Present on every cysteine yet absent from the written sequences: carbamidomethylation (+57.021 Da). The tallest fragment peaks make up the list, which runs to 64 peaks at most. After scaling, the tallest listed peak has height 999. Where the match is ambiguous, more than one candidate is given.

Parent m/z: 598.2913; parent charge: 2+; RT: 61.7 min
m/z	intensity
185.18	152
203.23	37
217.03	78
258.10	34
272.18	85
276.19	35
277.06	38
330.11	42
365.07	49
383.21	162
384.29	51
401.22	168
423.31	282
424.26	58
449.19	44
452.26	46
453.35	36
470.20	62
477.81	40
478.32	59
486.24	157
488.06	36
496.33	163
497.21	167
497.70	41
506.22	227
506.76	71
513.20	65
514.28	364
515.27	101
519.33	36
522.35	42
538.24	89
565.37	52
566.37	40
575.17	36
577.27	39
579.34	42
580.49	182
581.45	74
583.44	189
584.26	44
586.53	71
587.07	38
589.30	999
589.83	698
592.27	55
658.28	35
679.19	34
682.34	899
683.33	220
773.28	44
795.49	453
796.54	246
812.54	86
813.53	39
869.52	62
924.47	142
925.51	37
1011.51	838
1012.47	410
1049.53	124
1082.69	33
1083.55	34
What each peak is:
276.19  y2+
423.31  y3+
538.24  y4+
682.34  y6+
795.49  y7+
924.47  y8+
1011.51  y9+
506.22  y9++
185.18  b2+
272.18  b3+
401.22  b4+
514.28  b5+
658.28  b7+
773.28  b8+
1049.53  b10+
258.10  y2-H2O+
577.27  y5-H2O+
383.21  b4-H2O+
496.33  b5-H2O+
583.44  b6-H2O+
589.30  precursor-H2O++
384.29  b4-H2O+ isotope
424.26  y3+ isotope
515.27  b5+ isotope
584.26  b6-H2O+ isotope
683.33  y6+ isotope
796.54  y7+ isotope
925.51  y8+ isotope
1012.47  y9+ isotope
Putative peptide: LASELSGDFEK, probability 99%
PTMs: none; Formula: C52H82N12O20; Theoretical neutral mass: 1194.5768 Da; Precursor error: -7.3 ppm; Backbone bonds with an ion: 8 of 10

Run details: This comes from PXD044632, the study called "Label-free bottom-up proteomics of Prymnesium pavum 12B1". The sample was prepared from Prymnesium parvum. Proteolysis was carried out with trypsin. Which instrument and fragmentation? Orbitrap Fusion and CID. The fragment scans are low resolution (about ±0.5 m/z).